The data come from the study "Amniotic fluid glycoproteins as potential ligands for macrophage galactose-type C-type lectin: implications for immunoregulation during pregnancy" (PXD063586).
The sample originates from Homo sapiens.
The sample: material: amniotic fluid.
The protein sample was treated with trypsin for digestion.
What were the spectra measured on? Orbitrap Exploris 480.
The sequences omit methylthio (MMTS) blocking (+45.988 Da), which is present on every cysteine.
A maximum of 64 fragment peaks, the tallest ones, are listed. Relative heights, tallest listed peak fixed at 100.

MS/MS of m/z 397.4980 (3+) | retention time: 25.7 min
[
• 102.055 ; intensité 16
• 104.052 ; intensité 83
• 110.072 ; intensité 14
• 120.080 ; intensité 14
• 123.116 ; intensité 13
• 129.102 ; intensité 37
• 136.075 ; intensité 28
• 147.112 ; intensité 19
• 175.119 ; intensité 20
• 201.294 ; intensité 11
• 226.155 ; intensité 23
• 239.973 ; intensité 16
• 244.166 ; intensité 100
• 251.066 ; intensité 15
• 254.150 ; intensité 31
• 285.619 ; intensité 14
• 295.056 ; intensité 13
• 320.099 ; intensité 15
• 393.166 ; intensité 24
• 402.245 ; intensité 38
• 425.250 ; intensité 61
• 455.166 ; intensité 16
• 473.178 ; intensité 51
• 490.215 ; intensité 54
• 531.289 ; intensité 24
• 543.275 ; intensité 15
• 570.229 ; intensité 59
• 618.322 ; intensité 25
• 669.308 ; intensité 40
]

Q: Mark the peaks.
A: 147.11 y1 +K | 244.17 y2 +P | 393.17 y3 +C | 490.22 y4 +P | 473.18 b4 | 570.23 b5 +P | 285.62 b5++ | 129.10 y1-H2O | 226.16 y2-H2O | 455.17 b4-H2O | 104.05 immonium M | 110.07 immonium H | 136.08 immonium Y

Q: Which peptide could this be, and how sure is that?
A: YHGDPMPCPK, 0.99

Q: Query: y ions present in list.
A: y1, y2, y3 and y4.

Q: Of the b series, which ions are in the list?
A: b4 and b5.

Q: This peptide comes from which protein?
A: Complement C1s subcomponent (C1S, P09871), residues 287 to 296.

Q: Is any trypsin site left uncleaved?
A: None.